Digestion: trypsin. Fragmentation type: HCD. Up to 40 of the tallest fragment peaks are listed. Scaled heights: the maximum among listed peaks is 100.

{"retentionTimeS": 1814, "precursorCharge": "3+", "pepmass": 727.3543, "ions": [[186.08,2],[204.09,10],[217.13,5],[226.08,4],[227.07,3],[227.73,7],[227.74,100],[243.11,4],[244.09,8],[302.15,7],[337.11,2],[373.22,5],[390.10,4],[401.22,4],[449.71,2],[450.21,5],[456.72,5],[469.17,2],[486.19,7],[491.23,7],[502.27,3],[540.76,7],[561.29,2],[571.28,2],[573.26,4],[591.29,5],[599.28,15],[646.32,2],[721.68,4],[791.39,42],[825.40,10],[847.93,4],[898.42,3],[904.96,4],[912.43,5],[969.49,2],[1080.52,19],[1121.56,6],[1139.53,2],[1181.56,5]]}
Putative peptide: DQQNLPFGVTPASPSGHSQGR
Match confidence: fairly confident
Molecular formula: C92H142N30O32 | Calculated mass: 2179.0406 Da | Precursor error: +0.2 ppm | Share of listed intensity explained: 50% | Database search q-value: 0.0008 | Stretches of unproven order: D1-Q2, P6-V9, P11-A12, P14-R21
Peak labels: 825.40 is y8, 912.43 is y9, 456.72 is y9 2+, 1080.52 is y11, 540.76 is y11 2+, 1181.56 is y12, 591.29 is y12 2+, 791.39 is y16 2+, 847.93 is y17 2+, 904.96 is y18 2+, 646.32 is y19 3+, 244.09 is b2, 486.19 is b4, 599.28 is b5, 226.08 is b2-H2O, 227.07 is b2-NH3, 469.17 is b4-NH3, 571.28 is a5, 721.68 is precursor-NH3 3+, 243.11 is internal QN, 302.15 is internal PFG, 401.22 is internal PFGV, 502.27 is internal PFGVT